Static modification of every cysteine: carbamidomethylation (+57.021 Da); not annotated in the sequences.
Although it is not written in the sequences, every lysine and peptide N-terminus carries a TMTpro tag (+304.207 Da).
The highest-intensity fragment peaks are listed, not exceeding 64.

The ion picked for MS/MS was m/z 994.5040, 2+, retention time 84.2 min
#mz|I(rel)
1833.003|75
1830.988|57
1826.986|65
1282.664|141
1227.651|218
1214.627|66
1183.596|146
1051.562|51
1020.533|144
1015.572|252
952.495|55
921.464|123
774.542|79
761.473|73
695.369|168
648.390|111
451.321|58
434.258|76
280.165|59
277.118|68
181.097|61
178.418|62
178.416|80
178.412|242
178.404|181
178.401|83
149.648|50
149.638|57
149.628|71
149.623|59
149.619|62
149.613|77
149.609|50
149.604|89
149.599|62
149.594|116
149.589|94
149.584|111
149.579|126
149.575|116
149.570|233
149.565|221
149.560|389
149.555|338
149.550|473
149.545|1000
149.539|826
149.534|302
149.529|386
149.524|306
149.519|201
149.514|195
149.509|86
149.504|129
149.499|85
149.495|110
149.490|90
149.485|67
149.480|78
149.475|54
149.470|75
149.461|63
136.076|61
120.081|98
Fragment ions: 120.081 (immonium F) | 136.076 (immonium Y) | 695.369 (b3) | 921.464 (b5) | 1020.533 (b6) | 1183.596 (b7) | 1282.664 (b8)
Assignment: DQFPEVYVPTVFEN
Confidence: 0.55
Observed mass: 1986.993 Da

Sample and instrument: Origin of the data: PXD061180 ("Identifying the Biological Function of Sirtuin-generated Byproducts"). The sample under study is from Homo sapiens. Conditions of this sample: strain: HCT116; material: cell lysate; extract: soluble fraction after 48-58 °C heat gradient; multiplexed treatments: water control, O-acetyl-ADP-ribose, ADP-ribose, nicotinamide, NAD, AMP (1 mM each). Proteins were digested with trypsin. Mass spectrometer Orbitrap Fusion Lumos, fragmentation HCD.